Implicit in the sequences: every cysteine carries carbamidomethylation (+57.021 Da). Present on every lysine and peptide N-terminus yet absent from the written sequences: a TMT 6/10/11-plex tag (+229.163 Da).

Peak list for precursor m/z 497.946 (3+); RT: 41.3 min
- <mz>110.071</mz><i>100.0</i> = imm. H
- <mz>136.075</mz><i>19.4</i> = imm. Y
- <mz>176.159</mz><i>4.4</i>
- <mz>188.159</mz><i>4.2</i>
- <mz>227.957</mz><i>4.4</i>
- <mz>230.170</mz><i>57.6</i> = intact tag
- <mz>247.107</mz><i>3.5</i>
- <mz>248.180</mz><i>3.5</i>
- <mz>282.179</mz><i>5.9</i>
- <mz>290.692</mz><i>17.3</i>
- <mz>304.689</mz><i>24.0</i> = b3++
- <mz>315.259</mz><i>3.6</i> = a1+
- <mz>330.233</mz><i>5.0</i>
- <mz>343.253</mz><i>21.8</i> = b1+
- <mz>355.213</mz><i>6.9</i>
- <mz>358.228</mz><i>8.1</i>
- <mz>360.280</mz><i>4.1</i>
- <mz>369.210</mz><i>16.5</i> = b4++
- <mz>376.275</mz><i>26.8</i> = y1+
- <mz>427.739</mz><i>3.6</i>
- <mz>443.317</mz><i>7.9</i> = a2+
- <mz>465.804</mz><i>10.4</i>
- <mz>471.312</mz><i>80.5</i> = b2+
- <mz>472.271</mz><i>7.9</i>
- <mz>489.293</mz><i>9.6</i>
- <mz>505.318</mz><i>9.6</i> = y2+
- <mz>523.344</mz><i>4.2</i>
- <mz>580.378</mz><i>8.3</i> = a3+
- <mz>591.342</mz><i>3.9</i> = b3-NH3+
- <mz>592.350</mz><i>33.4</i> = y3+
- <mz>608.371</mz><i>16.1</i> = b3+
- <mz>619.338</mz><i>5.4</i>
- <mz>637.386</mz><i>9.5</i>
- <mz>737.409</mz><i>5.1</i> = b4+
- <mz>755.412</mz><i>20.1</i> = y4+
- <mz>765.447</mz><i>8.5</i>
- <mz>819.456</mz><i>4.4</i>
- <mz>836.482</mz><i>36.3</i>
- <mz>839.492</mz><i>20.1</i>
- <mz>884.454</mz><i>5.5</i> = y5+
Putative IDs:
1. LQHEYSEK 99%
Formula: C61[13C]8H108N14[15N]2O20
Monoisotopic mass: 1490.8135 Da
Explained intensity: 71%
Backbone bonds with an ion: 7 of 7
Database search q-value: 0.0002
Protein: Protein ELYS homolog (Elys, Q9VWE6)
Location: 700-707
Taxon: Drosophila melanogaster
Neutral mass: 1490.816 Da
Order not shown by the fragments: none

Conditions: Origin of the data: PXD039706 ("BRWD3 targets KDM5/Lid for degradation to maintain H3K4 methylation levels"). The origin of the sample is Drosophila melanogaster. Sample details: material: embryos; time: 18-24 h after egg laying; extract: anti-HA immunoprecipitation; mixed conditions: BRWD3-HA IP and Oregon-R control IP, 3 replicates each. The digesting enzyme was trypsin. Data were collected with HCD fragmentation on Orbitrap Fusion.